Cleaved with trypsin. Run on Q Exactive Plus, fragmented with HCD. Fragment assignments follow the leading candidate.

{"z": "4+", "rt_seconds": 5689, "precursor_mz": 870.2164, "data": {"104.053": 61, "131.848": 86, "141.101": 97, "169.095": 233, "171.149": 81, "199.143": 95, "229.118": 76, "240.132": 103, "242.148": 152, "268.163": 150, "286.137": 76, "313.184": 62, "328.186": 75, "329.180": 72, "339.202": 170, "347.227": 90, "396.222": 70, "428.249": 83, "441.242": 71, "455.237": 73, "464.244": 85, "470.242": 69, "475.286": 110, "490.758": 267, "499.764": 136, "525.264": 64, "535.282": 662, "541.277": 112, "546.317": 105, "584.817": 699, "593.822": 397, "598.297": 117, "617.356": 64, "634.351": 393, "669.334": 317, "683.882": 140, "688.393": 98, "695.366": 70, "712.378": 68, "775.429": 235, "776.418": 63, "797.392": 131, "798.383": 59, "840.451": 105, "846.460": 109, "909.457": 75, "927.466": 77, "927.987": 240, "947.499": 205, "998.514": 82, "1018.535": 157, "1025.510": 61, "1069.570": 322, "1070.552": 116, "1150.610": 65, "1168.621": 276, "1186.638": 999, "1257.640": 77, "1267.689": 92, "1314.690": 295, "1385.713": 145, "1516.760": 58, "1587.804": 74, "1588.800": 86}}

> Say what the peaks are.
y3 at 347.227, y4 at 475.286, y5 at 546.317, y6 at 617.356, y7 at 688.393, y8 at 775.429, y9 at 846.460, y10 at 947.499, y11 at 1018.535, y13 at 1186.638, y13²⁺ at 593.822, y15 at 1314.690, y16 at 1385.713, y17 at 1516.760, y18 at 1587.804, y21²⁺ at 927.987, b2 at 242.148, b3 at 313.184, b4 at 441.242, b8 at 840.451, b9 at 927.466, b10 at 998.514, b11 at 1069.570, b12 at 1168.621, b13 at 1267.689, y13-H2O²⁺ at 584.817, b7-NH3 at 695.366, b9-H2O at 909.457, b12-H2O at 1150.610, int(AP-CO) at 141.101, int(AP) at 169.095, int(VV-CO) at 171.149, int(VV) at 199.143, int(VE) at 229.118, int(APA) at 240.132, int(PAV) at 268.163, int(VEG) at 286.137, int(VVE) at 328.186, int(LQS) at 329.180, int(APAV) at 339.202, int(PAVAM) at 470.242, int(PAVAMA) at 541.277, Imm-M at 104.053, y18 iso1 at 1588.800

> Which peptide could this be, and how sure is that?
LQAQSALQSAAVVVEGAPAVAMAGAPAATASAAAQSIK
Confidence: 99%

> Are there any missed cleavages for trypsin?
No site was missed.

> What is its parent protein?
Mitochondrial carnitine/acylcarnitine carrier-like protein (Mp_7g16920, A0AAF6C0K1), residues 132 to 169 (not unique: other genes encoding it, 1).

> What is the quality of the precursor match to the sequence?
The error is +1.9 ppm, given a calculated m/z of 870.2147.

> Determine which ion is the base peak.
mz=1186.638; ion=y13; description=the last 13 residues (PAATASAAAQSIK), charge 1+